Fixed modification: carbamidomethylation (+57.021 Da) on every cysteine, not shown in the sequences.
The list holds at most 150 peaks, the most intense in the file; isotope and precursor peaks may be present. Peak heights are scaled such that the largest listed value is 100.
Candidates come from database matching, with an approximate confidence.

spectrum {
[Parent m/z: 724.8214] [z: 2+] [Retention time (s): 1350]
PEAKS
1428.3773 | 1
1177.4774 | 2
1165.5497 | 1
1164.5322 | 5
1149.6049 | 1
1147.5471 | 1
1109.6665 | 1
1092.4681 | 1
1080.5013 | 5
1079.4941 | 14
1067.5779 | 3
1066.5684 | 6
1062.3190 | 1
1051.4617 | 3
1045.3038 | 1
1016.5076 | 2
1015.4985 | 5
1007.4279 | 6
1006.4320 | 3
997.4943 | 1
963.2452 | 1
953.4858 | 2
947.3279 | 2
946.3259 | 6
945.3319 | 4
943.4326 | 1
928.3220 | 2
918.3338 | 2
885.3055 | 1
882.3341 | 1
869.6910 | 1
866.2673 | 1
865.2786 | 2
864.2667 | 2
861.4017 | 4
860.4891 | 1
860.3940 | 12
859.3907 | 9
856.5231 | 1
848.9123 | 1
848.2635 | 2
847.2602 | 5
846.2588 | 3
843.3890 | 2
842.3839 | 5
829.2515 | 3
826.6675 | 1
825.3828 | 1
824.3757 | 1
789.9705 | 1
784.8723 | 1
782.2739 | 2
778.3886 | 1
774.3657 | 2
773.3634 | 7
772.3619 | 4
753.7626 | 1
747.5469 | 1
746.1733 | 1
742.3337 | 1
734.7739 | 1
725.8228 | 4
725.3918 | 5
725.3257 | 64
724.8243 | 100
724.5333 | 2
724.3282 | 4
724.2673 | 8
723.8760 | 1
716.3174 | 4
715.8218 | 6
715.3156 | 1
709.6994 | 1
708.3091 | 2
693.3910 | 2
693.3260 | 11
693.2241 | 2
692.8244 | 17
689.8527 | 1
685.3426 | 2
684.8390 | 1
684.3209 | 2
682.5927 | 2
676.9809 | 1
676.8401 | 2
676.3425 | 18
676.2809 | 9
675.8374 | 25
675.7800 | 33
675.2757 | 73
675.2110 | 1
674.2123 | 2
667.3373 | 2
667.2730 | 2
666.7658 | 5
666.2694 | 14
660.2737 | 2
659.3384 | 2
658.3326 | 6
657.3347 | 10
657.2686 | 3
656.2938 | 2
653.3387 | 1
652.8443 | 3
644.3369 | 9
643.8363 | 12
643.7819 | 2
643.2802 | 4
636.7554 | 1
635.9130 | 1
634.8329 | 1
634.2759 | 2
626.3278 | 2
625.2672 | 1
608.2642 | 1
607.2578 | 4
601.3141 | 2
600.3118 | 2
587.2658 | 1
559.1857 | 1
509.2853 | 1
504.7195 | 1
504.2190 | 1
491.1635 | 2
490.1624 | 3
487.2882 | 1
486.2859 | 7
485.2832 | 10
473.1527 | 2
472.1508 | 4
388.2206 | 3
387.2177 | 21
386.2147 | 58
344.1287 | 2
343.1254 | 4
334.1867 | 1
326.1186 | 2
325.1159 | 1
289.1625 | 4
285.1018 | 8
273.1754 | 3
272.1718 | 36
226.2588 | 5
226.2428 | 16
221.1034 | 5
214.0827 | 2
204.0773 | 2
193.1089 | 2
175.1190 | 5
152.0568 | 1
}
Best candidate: HM(+15.99)LSQQTPGT(+79.97)PR - near certain
Chemical formula: C56H94N19O22PS
Theoretical neutral mass: 1447.6279 Da
Precursor error: +0.2 ppm
Backbone bonds with an ion: 7 of 11
Protein: UDP-galactose transporter 1 (UDP-GALT1, Q9C521)
Location: 301-312
Protein's organism: Arabidopsis thaliana
Observed mass: 1447.628 Da
Peak assignments: y1 175.1190, y2 272.1718, y5 607.2578, y6 708.3091, y9 1051.4617, y10 1164.5322, y11^2 656.2938, b2 285.1018, b7 842.3839, b10 1177.4774, y5-H3PO4 509.2853, y9-H3PO4 953.4858, y10-H3PO4 1066.5684, b2-CH4SO 221.1034, b3-CH4SO 334.1867, b7-CH4SO 778.3886, b7-H2O 824.3757, b10-H3PO4 1079.4941, precursor-H3PO4^2 675.8374, precursor-CH4SO^2 692.8244, precursor-H2O^2 715.8218, precursor^2 724.8243, y2+i 273.1754, y5+i 608.2642, precursor-H3PO4^2+i 676.3425, precursor-H3PO4^2+2i 676.8401, precursor-CH4SO^2+i 693.3260, precursor-H2O^2+i 716.3174, precursor^2+i 725.3257, precursor^2+2i 725.8228, b7-H2O+i 825.3828, b7+i 843.3890, y10-H3PO4+i 1067.5779, b10-H3PO4+i 1080.5013

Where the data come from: Sampled organism(s): Arabidopsis thaliana. Sample conditions: strain: Col-0; genotype: wild type; material: shoot; treatment: abscisic acid (ABA); dose: 50 µM; time: 90 min; extract: phosphopeptide enrichment (HAMMOC). Proteins were proteolysed with trypsin. Instrument: Q Exactive; fragmentation: HCD.